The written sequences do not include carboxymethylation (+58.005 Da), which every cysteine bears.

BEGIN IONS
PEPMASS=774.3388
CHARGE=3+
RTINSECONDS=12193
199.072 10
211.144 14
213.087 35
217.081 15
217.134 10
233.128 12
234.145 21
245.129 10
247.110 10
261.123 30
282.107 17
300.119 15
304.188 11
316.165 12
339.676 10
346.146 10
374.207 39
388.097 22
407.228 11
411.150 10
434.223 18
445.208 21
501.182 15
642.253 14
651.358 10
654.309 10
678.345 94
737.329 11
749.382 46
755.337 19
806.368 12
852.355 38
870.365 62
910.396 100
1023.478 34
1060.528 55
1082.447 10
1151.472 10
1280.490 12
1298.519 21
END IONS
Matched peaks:
234.145	y2 +SK
434.223	y4 +AE
678.345	y6 +PF
339.676	y6^2
749.382	y7 +A
910.396	y8 +C
1023.478	y9 +L
642.253	b5
755.337	b6 +L
870.365	b7 +D
1082.447	b9 +PD
1298.519	b11 +SE
213.087	b2-64
737.329	b6-18
806.368	b7-64
852.355	b7-18
1151.472	b10-18
199.072	int SE-18
217.081	int SE
217.134	int PF-28
245.129	int PF
282.107	int PDS-18
300.119	int PDS
316.165	int APF
445.208	int PFAE
Possible peptides: {"EM[+15.9949]EHVLDPDSELCAPFAESK": "99%"}
Elemental formula: C98H149N23O38S2 | Calculated mass: 2319.9875 Da | From protein: KIAA1549 like (KIAA1549L, A0A5F4WJC1) | Observed mass: 2319.995 Da | Order taken from the database: E1-V5, P8-D9, S10-E11, P15-F16, A17-E18, S19-K20

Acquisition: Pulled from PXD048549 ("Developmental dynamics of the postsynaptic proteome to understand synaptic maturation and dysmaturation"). Organisms in this study: Callithrix jacchus and Mus musculus. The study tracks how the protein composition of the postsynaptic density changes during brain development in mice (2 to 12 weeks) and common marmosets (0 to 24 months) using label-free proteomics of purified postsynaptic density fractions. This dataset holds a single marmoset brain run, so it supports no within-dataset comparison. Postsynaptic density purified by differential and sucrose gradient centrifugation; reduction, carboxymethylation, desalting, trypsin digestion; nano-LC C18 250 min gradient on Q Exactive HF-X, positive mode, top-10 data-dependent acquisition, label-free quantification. The sample: health: normal; time: adult; extract: postsynaptic density fraction. Proteolytic enzyme: trypsin. Instrument used: Q Exactive HF-X. Fragmentation used: HCD.